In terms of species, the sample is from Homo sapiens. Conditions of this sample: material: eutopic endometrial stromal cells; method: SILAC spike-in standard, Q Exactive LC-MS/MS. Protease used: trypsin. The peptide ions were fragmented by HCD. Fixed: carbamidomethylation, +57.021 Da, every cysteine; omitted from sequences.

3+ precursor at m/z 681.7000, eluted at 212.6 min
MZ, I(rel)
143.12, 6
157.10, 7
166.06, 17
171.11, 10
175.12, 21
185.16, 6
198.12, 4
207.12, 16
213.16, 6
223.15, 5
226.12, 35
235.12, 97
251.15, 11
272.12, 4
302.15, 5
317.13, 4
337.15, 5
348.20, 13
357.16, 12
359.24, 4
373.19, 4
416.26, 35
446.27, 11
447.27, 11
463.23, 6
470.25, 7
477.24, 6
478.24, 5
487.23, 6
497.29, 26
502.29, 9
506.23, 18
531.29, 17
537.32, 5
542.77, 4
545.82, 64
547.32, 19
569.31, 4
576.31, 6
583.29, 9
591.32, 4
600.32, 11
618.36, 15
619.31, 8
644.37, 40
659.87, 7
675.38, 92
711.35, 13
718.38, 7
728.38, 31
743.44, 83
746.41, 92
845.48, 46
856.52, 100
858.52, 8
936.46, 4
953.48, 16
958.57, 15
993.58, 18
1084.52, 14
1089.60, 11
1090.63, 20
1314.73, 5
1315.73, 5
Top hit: VAMANIQPQMLVAGATSIAR as its M+1 isotope
Confidence in the match: fairly confident, 90%
Alternative assignments: -
Elemental formula: C87H152N26O26S2
Monoisotopic mass: 2041.0813 Da
Share of listed intensity explained: 40%
Backbone bonds with an ion: 16 of 19
Protein: Vinculin (VCL, P18206)
Species: Homo sapiens
Stretches of unproven order: V1-A2, P8-Q9, I18-A19
Explained peaks: 175.12 is y1+, 359.24 is y3+, 446.27 is y4+, 547.32 is y5+, 618.36 is y6+, 675.38 is y7+, 746.41 is y8+, 845.48 is y9+, 958.57 is y10+, 1089.60 is y11+, 1314.73 is y13+, 171.11 is b2+, 302.15 is b3+, 373.19 is b4+, 487.23 is b5+, 600.32 is b6+, 728.38 is b7+, 953.48 is b9+, 1084.52 is b10+, 583.29 is b6-NH3+, 711.35 is b7-NH3+, 936.46 is b9-NH3+, 143.12 is a2+, 317.13 is MAN internal, 357.16 is PQM internal, 569.31 is PQMLV internal, 1315.73 is y13+ isotope